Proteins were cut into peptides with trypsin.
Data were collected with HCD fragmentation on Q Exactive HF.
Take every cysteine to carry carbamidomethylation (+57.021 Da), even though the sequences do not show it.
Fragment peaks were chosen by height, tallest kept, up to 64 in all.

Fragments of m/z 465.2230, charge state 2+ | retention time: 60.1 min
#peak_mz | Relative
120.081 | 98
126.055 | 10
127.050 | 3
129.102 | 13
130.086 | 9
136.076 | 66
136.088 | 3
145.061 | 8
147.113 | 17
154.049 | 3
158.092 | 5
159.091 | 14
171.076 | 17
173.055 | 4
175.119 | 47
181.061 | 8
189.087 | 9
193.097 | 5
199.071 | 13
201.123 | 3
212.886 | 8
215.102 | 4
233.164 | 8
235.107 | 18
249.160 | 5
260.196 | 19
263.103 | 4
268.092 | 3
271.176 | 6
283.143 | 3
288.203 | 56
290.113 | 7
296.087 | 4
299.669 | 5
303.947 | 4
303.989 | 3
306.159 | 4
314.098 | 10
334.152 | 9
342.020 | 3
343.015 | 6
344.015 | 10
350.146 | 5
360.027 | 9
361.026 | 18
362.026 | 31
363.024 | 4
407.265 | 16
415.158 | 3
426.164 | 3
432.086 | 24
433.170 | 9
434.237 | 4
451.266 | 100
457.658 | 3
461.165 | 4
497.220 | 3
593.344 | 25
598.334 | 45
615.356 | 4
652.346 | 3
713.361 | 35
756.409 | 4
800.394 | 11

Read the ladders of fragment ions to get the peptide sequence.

At charge 2+, a precursor m/z of 465.2230 gives a neutral mass of 928.431 Da.

Beginning at water plus a proton (19.018), read the y ions from the C-terminus:
y1 175.119: +156.101 = R
y2 288.203: +113.084 = L/I
y3 451.266: +163.063 = Y
y4 598.334: +147.068 = F
y5 713.361: +115.027 = D
y6 800.394: +87.033 = S
From: last y ion; to: whole peptide (MH+); difference: 129.04 = E

The peptide matched here is ESDFYLR; its mass is calculated as 928.429 Da. Caveat: nothing in these steps tells L from I.

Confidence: 99%
Peak identities: 120.081 -> imm(F), 136.076 -> imm(Y), 158.092 -> y1-NH3, 175.119 -> y1, 189.087 -> a2, 199.071 -> b2-H2O, 235.107 -> int DF-CO, 263.103 -> int DF, 271.176 -> y2-NH3, 288.203 -> y2, 299.669 -> y4++, 314.098 -> b3-H2O, 426.164 -> int DFY, 434.237 -> y3-NH3, 451.266 -> y3, 461.165 -> b4-H2O, 598.334 -> y4, 713.361 -> y5, 800.394 -> y6